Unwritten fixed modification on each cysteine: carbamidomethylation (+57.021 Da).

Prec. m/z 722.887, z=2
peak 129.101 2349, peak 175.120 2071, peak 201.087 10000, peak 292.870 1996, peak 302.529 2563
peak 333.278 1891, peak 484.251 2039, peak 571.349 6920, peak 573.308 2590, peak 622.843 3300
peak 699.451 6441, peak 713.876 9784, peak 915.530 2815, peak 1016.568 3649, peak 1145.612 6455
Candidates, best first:
- EAVETTDKPTVVR [99%]
PTMs: none
Elemental formula: C61H105N17O23
Share of listed intensity explained: 83%
Cleavages seen: 7 of 12
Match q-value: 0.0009
From protein: 1-deoxy-D-xylulose-5-phosphate synthase (dxs, Q0RNZ8)
Protein positions: 523-535
Neutral mass: 1443.759 Da
Assignments:
201.087: b2
713.876: parent-H2O(2+)
571.349: y5
1145.612: y10
699.451: y6
1016.568: y9
622.843: y11(2+)
915.530: y8
573.308: y10(2+)
175.120: y1

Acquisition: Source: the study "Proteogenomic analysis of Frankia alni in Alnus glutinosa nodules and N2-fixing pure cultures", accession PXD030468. The sample originates from Frankia alni. Sample details: strain: ACN14a. Proteins were cut into peptides with trypsin. Mass spectrometer used: Q Exactive HF.